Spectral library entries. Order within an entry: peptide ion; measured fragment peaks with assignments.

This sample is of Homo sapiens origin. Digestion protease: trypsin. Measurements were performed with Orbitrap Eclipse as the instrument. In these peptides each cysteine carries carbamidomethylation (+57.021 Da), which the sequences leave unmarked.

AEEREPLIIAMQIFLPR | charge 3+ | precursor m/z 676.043
120.080|11 <Imm-F>
131.552|6
133.085|8
169.133|7
175.090|6
175.119|11 <y1>
181.509|100
217.137|13
255.144|8 <y2-NH3>
260.106|7 <int MQ>
272.171|33 <y2>
331.947|6
360.587|6
385.257|20 <y3>
399.213|11
448.741|7
455.752|10
469.748|11 <b8^2>
526.293|17 <b9^2>
532.325|54 <y4>
561.811|24 <b10^2>
615.266|6
640.318|7
645.409|47 <y5>
773.470|45 <y6>
784.372|9
825.413|53 <b7>
904.506|39 <y7>
910.504|10 <a8>
938.495|95 <b8>
975.544|39 <y8>
988.468|21
1009.527|9
1051.578|20 <b9>
1088.628|14 <y9>
1089.651|9
1094.606|8
1122.611|24 <b10>
1253.657|12 <b11>
1865.573|8
Probability: 99%

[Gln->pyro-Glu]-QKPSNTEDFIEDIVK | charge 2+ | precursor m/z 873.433
114.085|6
129.102|8 <y1-H2O>
130.085|6 <y1-NH3>
147.113|14 <y1>
181.509|100
202.459|6
230.077|8
246.178|6 <y2>
274.119|13
278.513|6
295.166|6
358.134|12
474.291|8 <y4>
596.201|7
745.861|6
753.872|30 <y13^2>
864.925|16 <parent-NH3^2>
888.437|13
934.465|8
1030.452|9 <b9>
1071.546|8
1107.564|13 <y9>
1143.541|8 <b10>
1208.606|16 <y10>
1209.591|8
1306.629|7
1322.607|7
1352.662|7
1358.534|12
1387.603|14 <b12>
1389.736|7
1409.673|12 <y12>
1506.765|9
1507.728|10
Probability: 99%

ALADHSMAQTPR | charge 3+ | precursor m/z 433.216
98.984|14
110.071|19 <Imm-H>
129.102|20
147.113|16
148.589|15
148.635|17
148.647|22
148.659|29
148.669|54
148.679|61
148.699|43
148.710|32
148.722|19
148.733|19
148.745|15
157.133|48 <a2>
159.113|17
175.118|28 <y1>
180.103|17
181.486|100
185.128|21 <b2>
187.144|67
344.976|17
346.973|32
363.026|29
397.100|21
415.037|28
417.035|32
464.232|19 <y8^2>
501.281|14 <y4>
548.255|15 <y10-H2O^2>
557.259|21 <y10^2>
572.314|16 <y5>
605.305|23
649.309|30
650.312|88
703.357|19 <y6>
752.354|16
765.392|19
790.386|41 <y7>
Probability: 99%

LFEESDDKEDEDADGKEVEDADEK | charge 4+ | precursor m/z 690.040
120.080|44 <Imm-F>
129.102|21 <y1-H2O>
140.370|10
147.113|17 <y1>
181.482|54
192.686|10
201.436|9
218.114|12
224.356|9
233.165|100 <a2>
261.161|28 <b2>
276.155|24 <y2>
330.094|12
456.111|11
462.220|13 <y4>
552.252|11
560.266|20 <y10^2>
616.206|16
632.543|12
710.796|14 <y13^2>
746.969|14 <y20^3>
748.490|12
784.328|16
789.993|18 <y21^3>
805.352|11 <y7>
826.998|46
829.476|13
833.005|34 <y22^3>
833.337|84 <y22^3 iso1>
882.025|33 <y23^3>
882.361|59 <y23^3 iso1>
934.401|21 <y8>
1018.930|11 <y18^2>
1117.475|12
1185.464|12
Probability: 99%

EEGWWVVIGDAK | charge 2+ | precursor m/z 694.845
95.847|3
120.080|7
147.114|3 <y1>
159.091|29 <Imm-W>
181.486|100
196.246|3
205.096|6
213.084|4
216.112|7 <int GW-CO>
218.149|11 <y2>
231.097|15 <a2>
241.081|10 <b2-H2O>
244.108|5 <int GW>
258.160|4
259.094|4 <b2>
280.170|3
293.629|3
316.113|8 <b3>
385.220|4 <int WVV>
390.198|20 <y4>
456.187|26
474.200|8 <a4>
484.181|15 <b4-H2O>
502.194|6 <b4>
503.282|24 <y5>
552.895|4
555.434|5
602.350|36 <y6>
635.819|5
670.261|10 <b5-H2O>
671.244|5
701.418|43 <y7>
887.497|63 <y8>
1130.605|17 <y10>
Probability: 99%